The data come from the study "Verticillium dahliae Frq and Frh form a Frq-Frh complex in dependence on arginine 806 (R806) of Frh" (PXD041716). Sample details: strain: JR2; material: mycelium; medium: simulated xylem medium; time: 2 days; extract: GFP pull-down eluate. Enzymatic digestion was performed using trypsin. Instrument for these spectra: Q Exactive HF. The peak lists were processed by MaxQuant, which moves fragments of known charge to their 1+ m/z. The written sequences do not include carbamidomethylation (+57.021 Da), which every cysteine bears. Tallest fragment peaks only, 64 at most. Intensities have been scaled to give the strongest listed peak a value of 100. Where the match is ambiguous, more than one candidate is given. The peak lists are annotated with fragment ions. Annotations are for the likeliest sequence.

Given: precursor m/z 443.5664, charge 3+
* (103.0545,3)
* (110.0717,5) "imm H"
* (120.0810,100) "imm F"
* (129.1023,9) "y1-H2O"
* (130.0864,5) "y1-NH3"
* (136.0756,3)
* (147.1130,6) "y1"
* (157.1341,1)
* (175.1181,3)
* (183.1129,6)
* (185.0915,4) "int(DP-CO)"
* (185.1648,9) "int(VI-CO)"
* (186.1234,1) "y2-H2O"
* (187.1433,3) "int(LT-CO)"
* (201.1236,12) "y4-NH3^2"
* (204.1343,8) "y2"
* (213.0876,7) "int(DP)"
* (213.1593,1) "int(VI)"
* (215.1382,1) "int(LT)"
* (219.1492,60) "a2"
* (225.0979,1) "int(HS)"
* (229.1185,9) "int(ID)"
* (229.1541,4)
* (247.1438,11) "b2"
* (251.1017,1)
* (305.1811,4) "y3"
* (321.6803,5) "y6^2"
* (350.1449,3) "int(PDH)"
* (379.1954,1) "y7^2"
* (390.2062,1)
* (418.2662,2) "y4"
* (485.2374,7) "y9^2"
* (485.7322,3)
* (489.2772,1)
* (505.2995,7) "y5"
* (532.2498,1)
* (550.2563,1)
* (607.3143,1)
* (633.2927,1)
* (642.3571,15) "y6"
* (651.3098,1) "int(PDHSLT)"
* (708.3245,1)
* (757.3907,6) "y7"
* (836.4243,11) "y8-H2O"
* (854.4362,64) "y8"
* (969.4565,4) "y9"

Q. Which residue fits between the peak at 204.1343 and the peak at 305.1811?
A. Observed difference: 101.0468. Matching residue: threonine (T). Residue mass: 101.0477.

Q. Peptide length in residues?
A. A total of 12 residues.

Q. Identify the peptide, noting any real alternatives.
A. {"FVIDPDHSLTGK": "almost certain"}

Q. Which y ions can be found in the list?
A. y1, y2, y3, y4, y5, y6, y7, y8 and y9.

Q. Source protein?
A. Ketoreductase domain-containing protein (BJF96_g5310, A0A2J8F3N8), residues 226 to 237.

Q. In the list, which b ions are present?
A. b2.